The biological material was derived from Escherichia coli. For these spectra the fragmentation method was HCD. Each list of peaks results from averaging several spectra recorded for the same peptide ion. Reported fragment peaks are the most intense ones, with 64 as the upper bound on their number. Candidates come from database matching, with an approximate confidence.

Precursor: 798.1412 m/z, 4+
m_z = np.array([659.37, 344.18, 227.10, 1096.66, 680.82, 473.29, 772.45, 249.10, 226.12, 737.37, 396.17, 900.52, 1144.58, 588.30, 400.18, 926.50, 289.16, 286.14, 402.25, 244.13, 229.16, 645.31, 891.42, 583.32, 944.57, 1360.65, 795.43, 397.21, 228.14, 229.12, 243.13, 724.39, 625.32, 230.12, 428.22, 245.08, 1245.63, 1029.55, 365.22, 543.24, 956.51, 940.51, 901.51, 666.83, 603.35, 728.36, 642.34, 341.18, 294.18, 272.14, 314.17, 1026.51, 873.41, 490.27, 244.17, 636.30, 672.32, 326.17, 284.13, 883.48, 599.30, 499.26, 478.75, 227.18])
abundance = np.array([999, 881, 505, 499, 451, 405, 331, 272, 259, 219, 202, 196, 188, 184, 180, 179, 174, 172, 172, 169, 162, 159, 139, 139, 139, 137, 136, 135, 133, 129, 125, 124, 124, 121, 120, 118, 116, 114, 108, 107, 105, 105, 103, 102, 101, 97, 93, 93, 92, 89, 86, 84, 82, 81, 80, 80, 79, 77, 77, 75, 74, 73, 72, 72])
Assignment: E[Glu->pyro-Glu]HFFGKYPETAALVADWTDEQIWALNR (prob. 99%)
Modified residues: cyclisation to pyroglutamate on E1; Formula: C149H209N37O42; Calculated mass: 3188.5356 Da; Backbone bonds with an ion: 17 of 26; Residues whose order the peaks leave open: E1-H2, G5-K6, P8-A11, V14-W17, N26-R27
Fragment annotation: 289.16 [y2] | 402.25 [y3] | 473.29 [y4] | 659.37 [y5] | 772.45 [y6] | 900.52 [y7] | 1029.55 [y8] | 1144.58 [y9] | 1245.63 [y10] | 249.10 [b2] | 396.17 [b3] | 543.24 [b4] | 728.36 [b6] | 891.42 [b7] | 645.31 [b11++] | 1360.65 [b12] | 680.82 [b12++] | 737.37 [b13++] | 272.14 [y2-NH3] | 642.34 [y5-NH3] | 883.48 [y7-NH3] | 873.41 [b7-H2O] | 636.30 [b11-H2O++] | 226.12 [internal-TAA-H2O] | 227.10 [internal-PE] | 228.14 [internal-LN] | 244.13 [internal-TAA] | 245.08 [internal-DE] | 286.14 [internal-VAD] | 901.51 [y7 13C]